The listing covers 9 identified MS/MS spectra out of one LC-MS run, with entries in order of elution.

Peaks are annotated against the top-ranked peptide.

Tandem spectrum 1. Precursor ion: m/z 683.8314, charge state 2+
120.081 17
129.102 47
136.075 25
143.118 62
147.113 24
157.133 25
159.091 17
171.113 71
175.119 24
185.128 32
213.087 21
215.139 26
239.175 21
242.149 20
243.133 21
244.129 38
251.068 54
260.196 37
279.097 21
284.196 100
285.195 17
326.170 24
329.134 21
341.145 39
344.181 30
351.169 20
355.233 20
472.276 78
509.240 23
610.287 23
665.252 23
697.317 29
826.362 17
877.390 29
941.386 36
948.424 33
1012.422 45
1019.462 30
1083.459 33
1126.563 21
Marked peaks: 129.102: y1-18, 143.118: a2, 147.113: y1, 171.113: b2, 284.196: b3, 351.169: y3, 355.233: b4, 509.240: y5, 610.287: y6, 697.317: y7, 826.362: y8, 877.390: y9-64, 941.386: y9, 948.424: y10-64, 1012.422: y10, 1019.462: y11-64, 1083.459: y11
Matches:
  GLLAADESTGTM(ox)GK (confidence 99%)
Mods: oxidation on M12; Molecular formula: C55H95N15O23S; Mass error: +2.7 ppm; Share of listed intensity explained: 50%

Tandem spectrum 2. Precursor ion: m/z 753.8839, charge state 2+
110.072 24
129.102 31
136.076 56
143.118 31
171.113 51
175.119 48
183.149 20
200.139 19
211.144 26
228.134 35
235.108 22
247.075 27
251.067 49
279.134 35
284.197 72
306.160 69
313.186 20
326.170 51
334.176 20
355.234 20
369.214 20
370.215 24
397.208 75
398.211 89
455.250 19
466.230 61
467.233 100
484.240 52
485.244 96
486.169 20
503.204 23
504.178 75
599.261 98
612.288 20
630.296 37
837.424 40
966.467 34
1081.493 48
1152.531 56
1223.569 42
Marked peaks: 143.118: a2, 171.113: b2, 175.119: y1, 284.197: b3, 355.234: b4, 612.288: y12^2+, 837.424: y8, 966.467: y9, 1081.493: y10, 1152.531: y11, 1223.569: y12
Matches:
  GLLAADESTGTMGKR (confidence 99%)
Mods: none; Molecular formula: C61H107N19O23S; Mass error: +1.6 ppm; Share of listed intensity explained: 26%

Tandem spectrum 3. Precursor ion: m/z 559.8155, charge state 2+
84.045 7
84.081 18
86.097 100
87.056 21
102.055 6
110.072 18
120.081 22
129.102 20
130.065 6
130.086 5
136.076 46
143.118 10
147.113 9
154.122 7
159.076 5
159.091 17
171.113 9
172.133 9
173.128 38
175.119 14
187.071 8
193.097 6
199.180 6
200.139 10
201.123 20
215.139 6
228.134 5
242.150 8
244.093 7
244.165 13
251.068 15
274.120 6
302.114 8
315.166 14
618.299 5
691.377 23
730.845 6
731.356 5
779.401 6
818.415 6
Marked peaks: 84.081: imm K-17, 86.097: imm L/I, 87.056: imm N, 120.081: imm F, 129.102: y1-18, 130.086: y1-17, 147.113: y1, 159.076: int AS, 173.128: a2, 200.139: int LN-28, 201.123: b2, 228.134: int LN, 315.166: b3, 691.377: y7
Matches:
  SLNLPAAASFK (confidence 90%)
Mods: none; Molecular formula: C51H83N13O15; Mass error: +2.9 ppm; Share of listed intensity explained: 54%

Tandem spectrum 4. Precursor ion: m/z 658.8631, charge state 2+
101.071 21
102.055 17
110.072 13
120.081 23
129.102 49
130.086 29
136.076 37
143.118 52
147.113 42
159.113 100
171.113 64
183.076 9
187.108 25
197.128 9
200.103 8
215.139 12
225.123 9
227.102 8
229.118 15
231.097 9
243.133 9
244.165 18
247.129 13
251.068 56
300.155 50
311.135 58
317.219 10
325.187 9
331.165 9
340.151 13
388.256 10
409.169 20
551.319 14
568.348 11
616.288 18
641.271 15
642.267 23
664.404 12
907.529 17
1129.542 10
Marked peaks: 101.071: imm Q, 129.102: y1-18, 130.086: y1-17, 136.076: imm Y, 147.113: y1, 183.076: b2, 311.135: b3, 317.219: y3, 388.256: y4, 551.319: y5, 664.404: y6, 907.529: y8
Matches:
  (pyro)-QAQVDKLYAGLK (confidence 99%)
Mods: cyclisation to pyroglutamate on the N-terminus; Molecular formula: C60H97N15O18; Mass error: -1.5 ppm; Share of listed intensity explained: 33%

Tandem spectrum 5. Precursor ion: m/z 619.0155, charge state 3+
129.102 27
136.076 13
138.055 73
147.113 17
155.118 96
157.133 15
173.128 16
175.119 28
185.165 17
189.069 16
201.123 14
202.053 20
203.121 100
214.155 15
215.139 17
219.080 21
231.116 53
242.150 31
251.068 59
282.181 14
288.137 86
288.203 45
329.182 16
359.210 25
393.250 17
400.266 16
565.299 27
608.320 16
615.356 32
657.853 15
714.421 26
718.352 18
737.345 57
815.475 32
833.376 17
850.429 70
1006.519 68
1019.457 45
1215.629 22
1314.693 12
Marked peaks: 175.119: y1, 282.181: b3-18, 400.266: y3, 608.320: y11^2+, 615.356: y5, 657.853: y12^2+, 714.421: y6, 815.475: y7, 1215.629: y11, 1314.693: y12
Matches:
  VSIQIVGDDLTVTNPKR (confidence 90%)
Mods: none; Molecular formula: C80H139N23O27; Mass error: +1.9 ppm; Share of listed intensity explained: 16%

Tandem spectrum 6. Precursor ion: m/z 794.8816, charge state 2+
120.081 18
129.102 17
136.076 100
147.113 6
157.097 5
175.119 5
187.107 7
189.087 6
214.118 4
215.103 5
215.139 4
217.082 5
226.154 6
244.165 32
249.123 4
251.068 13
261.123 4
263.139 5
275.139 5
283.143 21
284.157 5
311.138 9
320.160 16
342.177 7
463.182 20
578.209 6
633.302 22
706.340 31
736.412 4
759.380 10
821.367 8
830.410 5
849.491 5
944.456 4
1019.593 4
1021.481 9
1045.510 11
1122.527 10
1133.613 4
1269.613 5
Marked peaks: 175.119: y1, 187.107: a2, 215.103: b2, 759.380: y7, 830.410: y8, 944.456: y9, 1045.510: y10, 1269.613: y12-18
Matches:
  DVSEITNAPEMLGGR (confidence 90%)
Mods: none; Molecular formula: C65H109N19O25S; Mass error: -4.8 ppm; Share of listed intensity explained: 11%

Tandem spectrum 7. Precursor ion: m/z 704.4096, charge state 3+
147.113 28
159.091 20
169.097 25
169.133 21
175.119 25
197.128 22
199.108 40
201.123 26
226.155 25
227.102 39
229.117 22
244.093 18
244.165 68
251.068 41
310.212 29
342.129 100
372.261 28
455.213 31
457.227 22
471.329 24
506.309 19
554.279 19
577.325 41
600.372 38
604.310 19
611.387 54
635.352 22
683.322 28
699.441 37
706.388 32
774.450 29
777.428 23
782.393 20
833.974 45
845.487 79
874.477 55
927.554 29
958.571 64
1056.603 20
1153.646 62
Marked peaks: 147.113: y1, 199.108: int PE-28, 201.123: int DL-28, 226.155: y2-18, 227.102: int PE, 229.117: int DL, 244.165: y2, 342.129: int PED, 372.261: y3, 455.213: int LPED, 457.227: int EDLV, 471.329: y4, 554.279: int PEDLV, 577.325: y10^2+, 600.372: y5, 611.387: b6, 683.322: int PEDLVE, 699.441: y6, 774.450: b7, 845.487: b8, 927.554: y8, 958.571: b9, 1056.603: y9, 1153.646: y10
Matches:
  KIGAQIYALPEDLVEVKPK (confidence 99%)
Mods: none; Molecular formula: C98H163N23O28; Mass error: +1.5 ppm; Share of listed intensity explained: 69%

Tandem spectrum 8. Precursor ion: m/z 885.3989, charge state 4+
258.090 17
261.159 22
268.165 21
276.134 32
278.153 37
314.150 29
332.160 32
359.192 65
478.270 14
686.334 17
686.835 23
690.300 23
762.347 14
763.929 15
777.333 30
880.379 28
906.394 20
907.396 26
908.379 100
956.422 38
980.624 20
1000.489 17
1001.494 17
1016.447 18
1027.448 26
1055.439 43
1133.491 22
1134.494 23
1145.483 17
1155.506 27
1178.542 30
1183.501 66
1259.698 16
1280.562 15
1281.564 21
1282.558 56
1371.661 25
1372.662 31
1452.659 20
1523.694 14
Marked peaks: 278.153: y2, 314.150: int PSF-18, 332.160: int PSF, 478.270: y4, 690.300: b5, 762.347: y13^2+, 956.422: b16-17^2+, 1016.447: y8, 1145.483: y9, 1282.558: y10, 1452.659: y12, 1523.694: y13
Matches:
  FRC(cam)PEAMFQPSFLGMESAGIHETC(cam)YNSIMK (confidence 90%)
Mods: carbamidomethylation on C3 and carbamidomethylation on C24; Molecular formula: C154H232N40O46S5; Mass error: +0.5 ppm; Share of listed intensity explained: 28%

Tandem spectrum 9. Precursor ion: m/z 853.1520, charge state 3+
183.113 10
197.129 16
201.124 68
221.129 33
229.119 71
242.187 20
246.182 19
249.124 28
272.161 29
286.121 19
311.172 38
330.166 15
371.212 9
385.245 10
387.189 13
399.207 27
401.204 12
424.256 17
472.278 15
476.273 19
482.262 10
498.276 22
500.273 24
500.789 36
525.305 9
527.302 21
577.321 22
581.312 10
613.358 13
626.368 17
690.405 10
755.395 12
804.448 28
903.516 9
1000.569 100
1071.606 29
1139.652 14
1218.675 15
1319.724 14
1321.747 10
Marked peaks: 197.129: int PV, 201.124: a2, 221.129: int TF-28, 229.119: b2, 242.187: int LK, 246.182: y2, 249.124: int TF, 272.161: int TGI, 286.121: int PGM, 311.172: int PVN, 330.166: b3, 385.245: int TGIL, 387.189: b4, 399.207: int PGML, 401.204: int ETGI, 424.256: int PVNL, 472.278: a5, 476.273: y4, 482.262: b5-18, 498.276: int PGMLV, 500.273: b5, 500.789: y9^2+, 525.305: int PVNLT, 527.302: y10-18^2+, 577.321: y5, 613.358: b6, 690.405: y6, 804.448: y7, 903.516: y8, 1000.569: y9, 1071.606: y10, 1139.652: b11, 1218.675: y11, 1319.724: y12, 1321.747: b13-18
Matches:
  VETGILKPGMLVTFAPVNLTTEVK (confidence 99%)
Mods: none; Molecular formula: C117H197N27O34S; Mass error: +4.1 ppm; Share of listed intensity explained: 94%

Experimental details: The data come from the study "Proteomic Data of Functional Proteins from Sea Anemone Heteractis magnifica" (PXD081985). Proteins of the sea anemone Heteractis magnifica tentacle and column were profiled by integrating transcriptome and shotgun proteomics to catalogue venom and functional protein families. This deposit holds tissue proteome runs; the tissues were compared descriptively. Sample details: organism: Heteractis magnifica; material: tentacle tissue. Enzymatic digestion was performed using trypsin. Tandem mass spectra were obtained on Q Exactive by means of HCD fragmentation.